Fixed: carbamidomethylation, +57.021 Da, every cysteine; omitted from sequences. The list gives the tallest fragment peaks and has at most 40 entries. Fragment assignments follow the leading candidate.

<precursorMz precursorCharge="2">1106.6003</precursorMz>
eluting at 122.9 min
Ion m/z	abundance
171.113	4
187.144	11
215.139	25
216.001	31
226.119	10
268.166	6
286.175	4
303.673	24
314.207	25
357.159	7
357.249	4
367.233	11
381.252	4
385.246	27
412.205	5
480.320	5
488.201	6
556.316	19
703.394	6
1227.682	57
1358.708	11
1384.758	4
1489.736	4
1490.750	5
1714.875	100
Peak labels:
  1714.88 y17
  1227.68 y12
  385.25 b4
  314.21 b3
  215.14 b2
  556.32 y5
  1358.71 y13
  367.23 b4-H2O
  187.14 a2
  226.12 int. PGA
  357.16 int. PGAM
  703.39 y6
  268.17 int. LPG
  488.20 int. PGAMM
  1490.75 y14+i
  480.32 b5-H2O
  381.25 int. VALP
  1489.74 y14
  171.11 int. VA
  357.25 a4
Call: TIVALPGAMMPSGGLIFPGNLR
Confidence: very likely
Mods: none
Cleavages seen: 9 of 21
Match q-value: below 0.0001
Source protein: DUF4479 and tRNA-binding domain-containing protein (IGS65_008790, A0AAX1K243)
Precursor neutral mass: 2211.186 Da
Stretches of unproven order: T1-I2, P6-A8, P11-I16, P18-R22

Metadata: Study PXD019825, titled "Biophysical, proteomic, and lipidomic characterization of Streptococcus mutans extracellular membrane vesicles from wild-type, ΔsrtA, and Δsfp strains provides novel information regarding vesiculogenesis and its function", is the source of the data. The sample derives from Streptococcus mutans serotype C. The protease here was trypsin. Mass spectrometer used: Q Exactive HF.